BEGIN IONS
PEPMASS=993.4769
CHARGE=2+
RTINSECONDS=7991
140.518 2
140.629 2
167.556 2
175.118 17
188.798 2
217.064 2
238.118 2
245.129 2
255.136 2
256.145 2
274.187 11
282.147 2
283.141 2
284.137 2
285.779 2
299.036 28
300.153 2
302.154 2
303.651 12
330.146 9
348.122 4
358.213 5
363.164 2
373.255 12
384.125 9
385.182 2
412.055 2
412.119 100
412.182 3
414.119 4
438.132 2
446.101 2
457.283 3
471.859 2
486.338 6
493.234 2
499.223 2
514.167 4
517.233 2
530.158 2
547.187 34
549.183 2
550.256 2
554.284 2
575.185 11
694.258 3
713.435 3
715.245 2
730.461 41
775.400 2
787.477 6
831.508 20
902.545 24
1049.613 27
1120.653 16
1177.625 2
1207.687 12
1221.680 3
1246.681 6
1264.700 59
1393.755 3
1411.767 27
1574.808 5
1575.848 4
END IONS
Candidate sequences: {"M(+15.99)C(+47.98)LYFGSAFATPFLVVR": "90%"}
Formula: C92H136N20O25S2; Calculated monoisotopic mass: 1984.9427 Da; Mass error: -1.7 ppm; Bonds covered: 14 of 16; From protein: Cytochrome c oxidase subunit 7C, mitochondrial (COX7C, P15954); Observed mass: 1984.939 Da
Fragment assignments:
412.119,b3
1264.700,y12
730.461,y6
547.187,a4
299.036,b2
1049.613,y9
1411.767,y13
902.545,y8
831.508,y7
175.118,y1
1120.653,y10
373.255,y3
1207.687,y11
274.187,y2
575.185,b4
384.125,a3
1246.681,y12-H2O
486.338,y4
358.213,int(PFL)
348.122,b3-CH4SO
713.435,y6-NH3
1393.755,y13-H2O
457.283,int(PFLV)
245.129,int(PF)
363.164,int(FGSA)

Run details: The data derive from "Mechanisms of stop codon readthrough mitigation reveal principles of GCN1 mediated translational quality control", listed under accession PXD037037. Organisms in this study: Caenorhabditis elegans and Homo sapiens. Proteolysis: trypsin. Spectra from Q Exactive HF, fragmentation method HCD.